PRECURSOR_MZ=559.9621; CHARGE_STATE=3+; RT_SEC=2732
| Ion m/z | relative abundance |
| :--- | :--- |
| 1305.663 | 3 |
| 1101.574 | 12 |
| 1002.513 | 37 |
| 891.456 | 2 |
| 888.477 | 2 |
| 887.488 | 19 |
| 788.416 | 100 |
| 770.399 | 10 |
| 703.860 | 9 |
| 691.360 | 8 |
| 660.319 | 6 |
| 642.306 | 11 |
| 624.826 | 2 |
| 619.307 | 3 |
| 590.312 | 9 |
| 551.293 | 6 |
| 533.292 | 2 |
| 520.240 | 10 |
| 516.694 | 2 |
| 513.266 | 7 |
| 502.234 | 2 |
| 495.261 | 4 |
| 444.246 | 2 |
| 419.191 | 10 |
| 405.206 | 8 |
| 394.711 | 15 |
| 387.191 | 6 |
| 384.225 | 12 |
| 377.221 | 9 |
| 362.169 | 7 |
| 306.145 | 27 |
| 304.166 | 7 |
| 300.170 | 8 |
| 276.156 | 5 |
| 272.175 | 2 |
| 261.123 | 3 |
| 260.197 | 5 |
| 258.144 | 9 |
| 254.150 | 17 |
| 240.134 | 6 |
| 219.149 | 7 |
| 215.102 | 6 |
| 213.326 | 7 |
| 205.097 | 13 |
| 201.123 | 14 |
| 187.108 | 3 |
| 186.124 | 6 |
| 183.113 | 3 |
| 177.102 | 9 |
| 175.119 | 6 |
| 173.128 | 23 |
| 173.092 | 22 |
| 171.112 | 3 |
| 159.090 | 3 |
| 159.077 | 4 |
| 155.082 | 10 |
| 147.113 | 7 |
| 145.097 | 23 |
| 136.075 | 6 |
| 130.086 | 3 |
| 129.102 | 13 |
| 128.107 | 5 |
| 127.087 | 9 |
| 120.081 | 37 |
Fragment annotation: 120.081 -> imm(F), 129.102 -> y1-H2O, 130.086 -> y1-NH3, 145.097 -> a2, 147.113 -> y1, 155.082 -> b2-H2O, 159.077 -> int TG, 173.092 -> b2, 173.128 -> int TV-CO, 177.102 -> int GF-CO, 183.113 -> int TV-H2O, 186.124 -> int GK, 187.108 -> int VD-CO, 201.123 -> int TV, 205.097 -> int GF, 215.102 -> int VD, 254.150 -> b3-H2O, 258.144 -> y2-H2O, 276.156 -> y2, 304.166 -> int GFV, 306.145 -> int TGF, 362.169 -> int FVD, 384.225 -> int PTGK, 387.191 -> y3-H2O, 394.711 -> y7 2+, 419.191 -> int GFVD, 444.246 -> y8 2+, 513.266 -> int PTGKE, 533.292 -> y4, 551.293 -> y10 2+, 590.312 -> y5, 624.826 -> y11 2+, 642.306 -> int PTGKEE, 691.360 -> y6, 703.860 -> y13 2+, 770.399 -> y7-H2O, 788.416 -> y7, 887.488 -> y8, 1002.513 -> y9, 1101.574 -> y10, 1305.663 -> y12
Sequence: ATVTGFVDVPTGKEEK [confident]
PTMs: none
Elemental formula: C74H120N18O26
Precursor mass error: +1.4 ppm
Bond coverage: 13 of 15
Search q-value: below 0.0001
Source protein: Cathepsin L (DPMN_046119, A0A9D4D7B4)
Residues: 237-252
Neutral mass: 1676.864 Da

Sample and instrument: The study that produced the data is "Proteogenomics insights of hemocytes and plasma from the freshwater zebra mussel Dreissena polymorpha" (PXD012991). The sample material stems from Dreissena polymorpha. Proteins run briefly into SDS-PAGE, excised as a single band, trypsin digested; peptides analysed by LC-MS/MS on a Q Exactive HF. Digestion: trypsin.